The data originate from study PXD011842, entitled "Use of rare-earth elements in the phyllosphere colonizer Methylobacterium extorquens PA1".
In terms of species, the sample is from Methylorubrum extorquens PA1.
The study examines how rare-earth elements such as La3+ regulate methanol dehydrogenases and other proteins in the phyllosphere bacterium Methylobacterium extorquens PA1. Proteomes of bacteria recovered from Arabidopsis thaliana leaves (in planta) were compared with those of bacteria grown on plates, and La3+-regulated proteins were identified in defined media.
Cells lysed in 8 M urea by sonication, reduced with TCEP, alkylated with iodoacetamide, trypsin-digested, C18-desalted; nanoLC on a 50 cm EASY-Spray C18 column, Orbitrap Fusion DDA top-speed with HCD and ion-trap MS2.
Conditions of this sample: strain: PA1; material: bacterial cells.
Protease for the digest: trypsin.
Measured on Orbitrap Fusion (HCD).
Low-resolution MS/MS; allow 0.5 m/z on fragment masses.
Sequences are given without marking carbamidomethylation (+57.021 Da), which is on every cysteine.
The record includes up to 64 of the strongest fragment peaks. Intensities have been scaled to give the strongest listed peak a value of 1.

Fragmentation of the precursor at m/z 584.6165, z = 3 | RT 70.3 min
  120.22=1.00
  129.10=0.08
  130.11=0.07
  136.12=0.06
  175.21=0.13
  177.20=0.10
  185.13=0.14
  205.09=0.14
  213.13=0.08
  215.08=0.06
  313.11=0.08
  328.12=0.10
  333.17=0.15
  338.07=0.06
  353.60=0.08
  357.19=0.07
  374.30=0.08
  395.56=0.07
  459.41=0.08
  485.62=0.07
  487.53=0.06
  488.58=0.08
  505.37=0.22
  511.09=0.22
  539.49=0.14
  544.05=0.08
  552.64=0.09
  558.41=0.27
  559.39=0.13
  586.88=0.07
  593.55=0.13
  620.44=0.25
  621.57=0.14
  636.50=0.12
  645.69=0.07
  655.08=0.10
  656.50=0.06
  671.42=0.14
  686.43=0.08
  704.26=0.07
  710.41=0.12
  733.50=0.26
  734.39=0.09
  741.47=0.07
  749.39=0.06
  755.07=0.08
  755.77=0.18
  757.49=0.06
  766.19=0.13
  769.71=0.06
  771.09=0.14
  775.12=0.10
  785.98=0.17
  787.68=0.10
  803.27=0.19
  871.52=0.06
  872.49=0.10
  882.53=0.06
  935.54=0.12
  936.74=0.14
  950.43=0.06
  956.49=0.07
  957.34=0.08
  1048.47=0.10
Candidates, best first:
* FGQFSHLW[Oxidation]IDMAQR: low
* FGQFSHLWIDM[Oxidation]AQR: low
Localization is not certain.
Neutral mass: 1750.828 Da
Interpreted peaks (top candidate): [(120.22, "Imm-F"), (175.21, "y1"), (177.20, "a2"), (205.09, "b2"), (333.17, "b3"), (357.19, "y3-NH3"), (374.30, "y3"), (459.41, "y7-H2O²⁺"), (505.37, "y4"), (593.55, "y9²⁺"), (620.44, "y5"), (686.43, "b6-H2O"), (704.26, "b6"), (710.41, "y11²⁺"), (733.50, "y6"), (734.39, "y6+i"), (803.27, "y13²⁺"), (935.54, "y7"), (1048.47, "y8")]